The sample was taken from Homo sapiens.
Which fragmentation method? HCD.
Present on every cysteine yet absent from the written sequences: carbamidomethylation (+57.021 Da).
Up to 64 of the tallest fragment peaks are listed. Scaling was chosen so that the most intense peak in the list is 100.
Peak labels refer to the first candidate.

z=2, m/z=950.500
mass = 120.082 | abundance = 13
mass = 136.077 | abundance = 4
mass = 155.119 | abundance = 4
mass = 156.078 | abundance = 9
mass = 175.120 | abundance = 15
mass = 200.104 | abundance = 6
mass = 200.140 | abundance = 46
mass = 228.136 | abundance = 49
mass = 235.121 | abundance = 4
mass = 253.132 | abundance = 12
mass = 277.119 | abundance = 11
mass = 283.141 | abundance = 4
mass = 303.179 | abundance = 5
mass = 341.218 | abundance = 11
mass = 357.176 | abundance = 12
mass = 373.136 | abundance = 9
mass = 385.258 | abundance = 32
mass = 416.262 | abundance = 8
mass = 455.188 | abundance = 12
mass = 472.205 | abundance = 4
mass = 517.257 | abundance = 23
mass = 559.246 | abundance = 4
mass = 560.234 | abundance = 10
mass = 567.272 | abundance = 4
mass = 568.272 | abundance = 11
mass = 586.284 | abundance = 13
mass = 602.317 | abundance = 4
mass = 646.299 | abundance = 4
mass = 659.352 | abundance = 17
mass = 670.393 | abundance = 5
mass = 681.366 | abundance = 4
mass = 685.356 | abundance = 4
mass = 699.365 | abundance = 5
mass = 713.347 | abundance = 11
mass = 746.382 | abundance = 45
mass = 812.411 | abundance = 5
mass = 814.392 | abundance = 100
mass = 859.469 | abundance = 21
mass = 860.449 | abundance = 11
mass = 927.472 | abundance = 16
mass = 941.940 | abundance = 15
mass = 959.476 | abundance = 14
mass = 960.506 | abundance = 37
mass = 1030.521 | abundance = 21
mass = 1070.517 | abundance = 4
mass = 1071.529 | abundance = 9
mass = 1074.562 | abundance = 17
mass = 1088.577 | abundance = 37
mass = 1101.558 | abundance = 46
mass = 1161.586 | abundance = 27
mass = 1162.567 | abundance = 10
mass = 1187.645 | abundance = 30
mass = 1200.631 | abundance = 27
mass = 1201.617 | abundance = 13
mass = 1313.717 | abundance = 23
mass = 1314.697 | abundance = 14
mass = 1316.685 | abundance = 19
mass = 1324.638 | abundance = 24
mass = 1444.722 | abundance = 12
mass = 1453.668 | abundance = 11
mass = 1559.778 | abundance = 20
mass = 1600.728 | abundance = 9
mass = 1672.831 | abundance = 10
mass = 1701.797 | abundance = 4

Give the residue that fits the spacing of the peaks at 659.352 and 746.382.
Between the peaks lies a gap of 87.030, matching serine (S), for which the residue mass is 87.032.

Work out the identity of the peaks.
m/z 175.120: y1
m/z 200.140: a2
m/z 228.136: b2
m/z 303.179: y2
m/z 341.218: b3
m/z 357.176: int IDQ
m/z 373.136: int DQE
m/z 416.262: y3
m/z 472.205: int DQEV
m/z 567.272: b5-17
m/z 602.317: y5
m/z 659.352: y6
m/z 685.356: a6
m/z 713.347: b6
m/z 746.382: y7
m/z 812.411: b7
m/z 859.469: y8
m/z 960.506: y9
m/z 1071.529: y10-17
m/z 1088.577: y10
m/z 1187.645: y11
m/z 1316.685: y12
m/z 1444.722: y13
m/z 1559.778: y14
m/z 1672.831: y15

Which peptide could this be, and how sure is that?
NIIDQEVQTLSGGELQR
Estimated confidence: 0.99

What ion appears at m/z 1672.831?
Peak m/z 1672.831 -> y15: the last 15 residues (IDQEVQTLSGGELQR), charge 1+.